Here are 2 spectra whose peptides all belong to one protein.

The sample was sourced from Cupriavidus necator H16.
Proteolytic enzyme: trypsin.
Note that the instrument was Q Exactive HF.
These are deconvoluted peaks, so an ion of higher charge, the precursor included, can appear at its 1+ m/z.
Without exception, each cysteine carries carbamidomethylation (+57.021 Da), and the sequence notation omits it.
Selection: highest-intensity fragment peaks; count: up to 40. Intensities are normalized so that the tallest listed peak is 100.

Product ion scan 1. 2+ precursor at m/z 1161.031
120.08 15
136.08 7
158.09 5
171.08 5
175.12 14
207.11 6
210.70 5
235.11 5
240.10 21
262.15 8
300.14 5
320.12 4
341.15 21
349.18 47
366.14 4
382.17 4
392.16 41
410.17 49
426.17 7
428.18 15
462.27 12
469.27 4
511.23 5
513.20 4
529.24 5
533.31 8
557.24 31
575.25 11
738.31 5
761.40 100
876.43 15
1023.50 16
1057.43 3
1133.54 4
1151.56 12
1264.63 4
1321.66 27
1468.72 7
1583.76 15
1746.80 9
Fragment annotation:
ion	m/z
imm. F	120.08
imm. Y	136.08
y1-NH3+	158.09
y1+	175.12
internal SF-CO	207.11
internal SF	235.11
b2+	240.10
y2+	262.15
internal PMA	300.14
internal DFG	320.12
b3+	341.15
y3+	349.18
b4-H2O+	410.17
internal FYD	426.17
b4+	428.18
y4+	462.27
internal SFYD	513.20
y5+	533.31
b5-H2O+	557.24
b5+	575.25
b6+	738.31
y7+	761.40
y8+	876.43
y9+	1023.50
b9+	1057.43
y10-H2O+	1133.54
y10+	1151.56
y11+	1264.63
y12+	1321.66
y13+	1468.72
y14+	1583.76
y15+	1746.80
Best candidate: (pyro)-QQTSFYDFGLQFDPMAISSR, very strong

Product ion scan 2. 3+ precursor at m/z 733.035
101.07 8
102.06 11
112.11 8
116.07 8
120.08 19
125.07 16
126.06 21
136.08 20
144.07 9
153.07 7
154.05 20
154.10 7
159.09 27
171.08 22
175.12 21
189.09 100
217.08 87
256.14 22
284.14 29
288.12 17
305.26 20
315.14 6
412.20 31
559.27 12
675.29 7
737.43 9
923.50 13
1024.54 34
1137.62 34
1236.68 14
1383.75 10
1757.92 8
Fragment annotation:
ion	m/z
imm. Q	101.07
imm. E	102.06
imm. F	120.08
imm. Y	136.08
imm. W	159.09
y1+	175.12
a2+	189.09
b2+	217.08
internal PW-CO	256.14
internal PW	284.14
b3+	288.12
internal WQ	315.14
internal PWQ	412.20
y6+	737.43
y8+	923.50
y9+	1024.54
y10+	1137.62
y11+	1236.68
y12+	1383.75
Best candidate: SEADPWQFVITADYALSKR, very strong

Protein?
Porin (H16_A3402, Q0K6A1).

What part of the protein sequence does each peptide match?
QQTSFYDFGLQFDPMAISSR (139-158), SEADPWQFVITADYALSKR (324-342).

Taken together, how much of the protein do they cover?
Covered: 39 of 390 residues = 10%.